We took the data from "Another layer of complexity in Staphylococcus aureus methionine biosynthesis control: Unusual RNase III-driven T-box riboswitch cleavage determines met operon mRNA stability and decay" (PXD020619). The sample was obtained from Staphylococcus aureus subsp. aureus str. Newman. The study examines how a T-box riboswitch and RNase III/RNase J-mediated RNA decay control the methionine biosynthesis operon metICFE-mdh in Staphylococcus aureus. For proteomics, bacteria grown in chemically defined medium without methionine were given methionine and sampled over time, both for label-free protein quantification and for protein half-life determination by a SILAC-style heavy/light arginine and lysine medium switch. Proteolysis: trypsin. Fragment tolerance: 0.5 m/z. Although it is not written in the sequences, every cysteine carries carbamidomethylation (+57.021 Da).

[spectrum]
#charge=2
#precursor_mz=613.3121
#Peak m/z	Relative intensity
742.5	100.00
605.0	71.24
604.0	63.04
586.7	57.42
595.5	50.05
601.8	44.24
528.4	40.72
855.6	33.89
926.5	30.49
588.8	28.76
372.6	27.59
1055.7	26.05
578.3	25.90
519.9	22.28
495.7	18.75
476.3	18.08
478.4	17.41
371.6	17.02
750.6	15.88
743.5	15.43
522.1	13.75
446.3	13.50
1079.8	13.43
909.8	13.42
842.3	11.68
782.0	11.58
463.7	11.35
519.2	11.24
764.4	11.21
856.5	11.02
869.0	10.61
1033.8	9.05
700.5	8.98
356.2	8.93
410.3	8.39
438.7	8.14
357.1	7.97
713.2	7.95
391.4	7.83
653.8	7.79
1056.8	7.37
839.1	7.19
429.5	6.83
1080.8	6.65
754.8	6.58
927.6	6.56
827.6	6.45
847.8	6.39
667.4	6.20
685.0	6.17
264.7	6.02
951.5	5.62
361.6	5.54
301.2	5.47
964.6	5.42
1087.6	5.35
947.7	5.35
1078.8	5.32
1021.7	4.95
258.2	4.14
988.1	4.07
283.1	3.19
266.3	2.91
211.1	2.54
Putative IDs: {"AVEALHENSQK": 0.99}
Formula: C51H84N16O19
Explained intensity: 40%
Cleavages seen: 8 of 10
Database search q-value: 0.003
Identified fragments:
476.3: y4
742.5: y6
855.6: y7
926.5: y8
1055.7: y9
528.4: y9++
578.3: y10++
750.6: b7
951.5: b9
1079.8: b10
258.2: y2-NH3
604.0: precursor-H2O++
743.5: y6 13C
856.5: y7 13C
927.6: y8 13C
1056.8: y9 13C
1080.8: b10 13C